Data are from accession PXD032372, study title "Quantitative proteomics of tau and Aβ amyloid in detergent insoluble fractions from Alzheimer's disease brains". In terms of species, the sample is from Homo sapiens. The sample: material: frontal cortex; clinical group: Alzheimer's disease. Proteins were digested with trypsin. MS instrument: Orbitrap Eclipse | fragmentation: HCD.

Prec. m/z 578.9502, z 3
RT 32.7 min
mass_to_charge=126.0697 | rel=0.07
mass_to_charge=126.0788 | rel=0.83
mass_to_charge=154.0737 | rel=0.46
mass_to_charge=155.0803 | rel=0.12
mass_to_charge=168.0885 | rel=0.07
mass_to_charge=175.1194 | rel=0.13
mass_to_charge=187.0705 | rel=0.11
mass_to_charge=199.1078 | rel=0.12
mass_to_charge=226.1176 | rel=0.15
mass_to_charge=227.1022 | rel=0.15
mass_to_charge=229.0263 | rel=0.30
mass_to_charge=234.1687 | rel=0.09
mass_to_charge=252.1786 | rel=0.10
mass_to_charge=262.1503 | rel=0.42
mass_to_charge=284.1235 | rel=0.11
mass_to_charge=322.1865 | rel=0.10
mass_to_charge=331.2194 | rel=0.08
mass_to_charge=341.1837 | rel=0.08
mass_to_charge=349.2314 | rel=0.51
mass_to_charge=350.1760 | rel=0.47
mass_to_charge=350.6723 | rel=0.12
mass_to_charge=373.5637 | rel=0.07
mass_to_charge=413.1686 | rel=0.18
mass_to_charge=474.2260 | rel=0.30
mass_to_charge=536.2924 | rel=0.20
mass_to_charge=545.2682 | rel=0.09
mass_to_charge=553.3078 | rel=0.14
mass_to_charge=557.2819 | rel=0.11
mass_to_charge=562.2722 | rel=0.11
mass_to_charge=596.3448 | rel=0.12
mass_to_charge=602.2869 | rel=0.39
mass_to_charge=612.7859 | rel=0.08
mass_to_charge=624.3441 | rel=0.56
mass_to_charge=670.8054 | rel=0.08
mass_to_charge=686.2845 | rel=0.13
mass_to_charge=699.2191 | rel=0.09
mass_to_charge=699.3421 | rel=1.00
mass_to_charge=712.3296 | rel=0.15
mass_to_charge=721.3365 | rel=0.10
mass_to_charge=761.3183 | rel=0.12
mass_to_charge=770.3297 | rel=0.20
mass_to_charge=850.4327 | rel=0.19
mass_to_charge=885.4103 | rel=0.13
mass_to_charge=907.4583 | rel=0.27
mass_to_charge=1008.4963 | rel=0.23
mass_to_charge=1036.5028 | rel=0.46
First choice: ARPEVAPEGEPGAPDSR, probability 99%
Mods: none
Chemical formula: C72H115N23O27
Theoretical neutral mass: 1733.8333 Da
Precursor mass error: -2.6 ppm
Share of listed intensity explained: 54%
Backbone bonds with an ion: 10 of 16
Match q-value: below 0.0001
From protein: Serine/threonine-protein kinase LMTK3 (LMTK3, Q96Q04)
Species: Homo sapiens
Precursor neutral mass: 1733.829 Da
Peak identities: 155.0803 internal PG; 175.1194 y_1; 187.0705 internal EG; 199.1078 internal PE-CO; 226.1176 internal PGA; 227.1022 internal PE; 262.1503 y_2; 284.1235 internal PEG; 350.1760 y_7²⁺; 413.1686 internal PEGE; 474.2260 y_4; 545.2682 y_5; 553.3078 b_5; 602.2869 y_6; 624.3441 b_6; 699.3421 y_7; 850.4327 b_8; 885.4103 y_9; 907.4583 b_9; 1036.5028 b_10